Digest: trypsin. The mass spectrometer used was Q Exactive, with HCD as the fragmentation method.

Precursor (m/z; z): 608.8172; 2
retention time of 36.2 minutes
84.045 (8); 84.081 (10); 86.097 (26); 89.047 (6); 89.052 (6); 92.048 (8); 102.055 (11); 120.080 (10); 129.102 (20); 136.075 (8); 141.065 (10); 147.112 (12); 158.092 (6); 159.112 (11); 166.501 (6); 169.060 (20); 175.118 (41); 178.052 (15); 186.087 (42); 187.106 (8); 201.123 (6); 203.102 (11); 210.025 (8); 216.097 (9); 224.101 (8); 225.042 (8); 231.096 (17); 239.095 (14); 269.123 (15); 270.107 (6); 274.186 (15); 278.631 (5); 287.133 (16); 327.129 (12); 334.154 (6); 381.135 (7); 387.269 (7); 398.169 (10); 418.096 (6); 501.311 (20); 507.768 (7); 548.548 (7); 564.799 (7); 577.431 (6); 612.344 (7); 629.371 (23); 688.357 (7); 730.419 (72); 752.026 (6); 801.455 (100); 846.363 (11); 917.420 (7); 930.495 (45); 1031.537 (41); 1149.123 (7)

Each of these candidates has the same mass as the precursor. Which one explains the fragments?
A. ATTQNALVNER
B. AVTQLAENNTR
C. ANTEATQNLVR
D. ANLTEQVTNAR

C, i.e. ANTEATQNLVR.

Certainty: 0.99
Peak annotations: 84.045 (immonium E-H2O), 86.097 (immonium L/I), 102.055 (immonium E), 158.092 (a2), 169.060 (b2-NH3), 175.118 (y1), 186.087 (b2), 203.102 (int. TE-CO), 216.097 (int. NT), 231.096 (int. TE), 269.123 (b3-H2O), 270.107 (b3-NH3), 274.186 (y2), 287.133 (b3), 387.269 (y3), 398.169 (b4-H2O), 501.311 (y4), 507.768 (y9-NH3^2), 612.344 (y5-NH3), 629.371 (y5), 730.419 (y6), 801.455 (y7), 930.495 (y8), 1031.537 (y9)